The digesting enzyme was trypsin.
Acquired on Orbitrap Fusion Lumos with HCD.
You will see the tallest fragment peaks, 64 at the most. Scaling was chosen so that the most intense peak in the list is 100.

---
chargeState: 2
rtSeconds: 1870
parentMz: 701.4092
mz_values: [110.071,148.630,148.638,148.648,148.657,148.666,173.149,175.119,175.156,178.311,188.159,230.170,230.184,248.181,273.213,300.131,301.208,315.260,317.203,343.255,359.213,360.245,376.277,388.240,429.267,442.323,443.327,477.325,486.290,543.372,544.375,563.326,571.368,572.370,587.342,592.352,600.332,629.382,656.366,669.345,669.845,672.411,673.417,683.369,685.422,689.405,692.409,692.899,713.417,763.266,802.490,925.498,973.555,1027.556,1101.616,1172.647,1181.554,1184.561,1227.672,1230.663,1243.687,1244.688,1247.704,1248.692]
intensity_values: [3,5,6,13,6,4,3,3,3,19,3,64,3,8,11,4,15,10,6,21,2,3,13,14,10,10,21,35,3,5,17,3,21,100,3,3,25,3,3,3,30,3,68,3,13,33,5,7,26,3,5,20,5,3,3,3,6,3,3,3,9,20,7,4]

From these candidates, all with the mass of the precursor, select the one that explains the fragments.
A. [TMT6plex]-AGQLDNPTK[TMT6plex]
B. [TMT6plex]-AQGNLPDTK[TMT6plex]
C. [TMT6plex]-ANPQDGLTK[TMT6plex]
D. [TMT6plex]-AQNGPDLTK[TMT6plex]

Answer: B

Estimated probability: 99%
Assignments: 230.170 = intact tag, 273.213 = a(1), 300.131 = internal QGN, 301.208 = b(1), 376.277 = y(1), 429.267 = b(2), 477.325 = y(2), 486.290 = b(3), 592.352 = y(3), 600.332 = b(4), 685.422 = a(5), 689.405 = y(4), 692.409 = p-H2O++, 692.899 = p-NH3++, 713.417 = b(5), 802.490 = y(5), 925.498 = b(7), 973.555 = y(7), 1101.616 = y(8)